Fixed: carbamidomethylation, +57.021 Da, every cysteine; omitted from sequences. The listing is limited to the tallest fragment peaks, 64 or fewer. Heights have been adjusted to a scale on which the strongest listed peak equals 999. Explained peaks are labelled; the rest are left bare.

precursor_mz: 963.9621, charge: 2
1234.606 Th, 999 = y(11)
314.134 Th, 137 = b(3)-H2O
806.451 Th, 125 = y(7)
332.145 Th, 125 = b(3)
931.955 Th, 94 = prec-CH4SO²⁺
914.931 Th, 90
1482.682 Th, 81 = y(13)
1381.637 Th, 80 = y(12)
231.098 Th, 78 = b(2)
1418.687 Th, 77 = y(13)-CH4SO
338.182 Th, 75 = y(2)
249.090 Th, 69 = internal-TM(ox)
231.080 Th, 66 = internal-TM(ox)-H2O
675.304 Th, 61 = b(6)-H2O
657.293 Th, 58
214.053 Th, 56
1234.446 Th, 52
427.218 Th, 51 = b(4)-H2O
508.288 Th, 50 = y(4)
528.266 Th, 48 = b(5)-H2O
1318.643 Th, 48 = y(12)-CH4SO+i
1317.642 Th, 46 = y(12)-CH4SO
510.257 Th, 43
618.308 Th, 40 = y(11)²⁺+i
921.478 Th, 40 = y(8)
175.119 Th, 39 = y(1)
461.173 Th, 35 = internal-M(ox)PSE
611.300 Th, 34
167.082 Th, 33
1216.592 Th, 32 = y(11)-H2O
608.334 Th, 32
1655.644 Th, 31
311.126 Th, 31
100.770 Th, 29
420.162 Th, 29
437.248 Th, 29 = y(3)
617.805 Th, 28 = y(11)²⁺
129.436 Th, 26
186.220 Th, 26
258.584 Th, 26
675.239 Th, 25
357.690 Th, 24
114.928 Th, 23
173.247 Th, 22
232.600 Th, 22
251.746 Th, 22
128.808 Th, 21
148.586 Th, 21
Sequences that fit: {"TETLTM(ox)PSEDAQVAVYR": "very high"}
Chemical formula: C81H131N21O31S
Theoretical neutral mass: 1925.9041 Da
Precursor error: +2.9 ppm
Explained intensity: 77%
Backbone bonds with an ion: 11 of 16
Source protein: Probable multifunctional mycocerosic acid synthase membrane-associated Mas (mas, I6Y231)
Protein's organism: Mycobacterium tuberculosis
Neutral mass: 1925.910 Da
Residues whose order the peaks leave open: T1-E2, P7-E9, A11-V13

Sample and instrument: The study's record names Homo sapiens and Mycobacterium tuberculosis H37Rv. Experimental condition: material: exhaled breath condensate; extract: total protein, trypsin digest. Digest: trypsin. Tandem mass spectra were obtained on Q Exactive HF-X.